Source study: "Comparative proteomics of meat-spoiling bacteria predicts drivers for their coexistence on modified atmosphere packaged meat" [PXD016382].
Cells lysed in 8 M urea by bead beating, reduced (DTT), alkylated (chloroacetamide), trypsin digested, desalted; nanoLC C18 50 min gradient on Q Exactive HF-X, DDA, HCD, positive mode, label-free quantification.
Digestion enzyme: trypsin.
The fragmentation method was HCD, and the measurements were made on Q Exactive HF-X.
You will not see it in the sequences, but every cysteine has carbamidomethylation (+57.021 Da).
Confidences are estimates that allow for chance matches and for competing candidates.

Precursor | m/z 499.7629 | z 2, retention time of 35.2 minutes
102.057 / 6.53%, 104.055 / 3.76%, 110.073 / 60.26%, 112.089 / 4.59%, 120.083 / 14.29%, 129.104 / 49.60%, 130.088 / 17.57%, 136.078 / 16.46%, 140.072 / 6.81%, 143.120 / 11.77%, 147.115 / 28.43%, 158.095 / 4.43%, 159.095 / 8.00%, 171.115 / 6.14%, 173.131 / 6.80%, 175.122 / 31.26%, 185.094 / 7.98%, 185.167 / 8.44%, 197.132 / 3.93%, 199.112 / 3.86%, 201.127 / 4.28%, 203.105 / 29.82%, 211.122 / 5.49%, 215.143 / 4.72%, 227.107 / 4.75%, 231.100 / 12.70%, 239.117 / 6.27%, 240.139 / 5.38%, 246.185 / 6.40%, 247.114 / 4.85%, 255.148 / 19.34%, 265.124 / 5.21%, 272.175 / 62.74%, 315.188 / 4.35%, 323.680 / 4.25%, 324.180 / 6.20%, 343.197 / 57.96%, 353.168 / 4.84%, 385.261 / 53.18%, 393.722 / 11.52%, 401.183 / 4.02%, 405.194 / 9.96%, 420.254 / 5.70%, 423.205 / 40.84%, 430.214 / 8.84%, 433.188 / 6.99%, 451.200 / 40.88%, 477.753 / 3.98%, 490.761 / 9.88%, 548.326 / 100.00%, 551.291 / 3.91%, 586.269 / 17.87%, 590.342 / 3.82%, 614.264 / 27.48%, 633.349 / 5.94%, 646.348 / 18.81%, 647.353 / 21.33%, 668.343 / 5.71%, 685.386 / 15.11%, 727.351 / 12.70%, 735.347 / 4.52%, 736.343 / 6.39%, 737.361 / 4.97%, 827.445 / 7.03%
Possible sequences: {"(-17.03)-QTTHYLPR": 0.99}
Modified residues: cyclisation to pyroglutamate on the N-terminus
Elemental formula: C45H67N13O13
Monoisotopic mass: 997.4981 Da
Precursor error: +13.1 ppm
Bonds covered: 6 of 7
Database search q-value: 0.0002
Organism: Carnobacterium maltaromaticum
Fragment matches: 548.326: y4, 272.175: y2, 110.073: immonium H, 343.197: y5(2+), 385.261: y3, 451.200: b4, 423.205: a4, 175.122: y1, 203.105: internal-TT, 614.264: b5, 255.148: y2-NH3, 586.269: a5, 136.078: immonium Y, 685.386: y5, 727.351: b6, 393.722: y6(2+), 490.761: p-H2O(2+), 185.094: a2, 433.188: b4-H2O, 239.117: internal-TH, 211.122: internal-TH-CO, 112.089: immonium R-NH3, 158.095: y1-NH3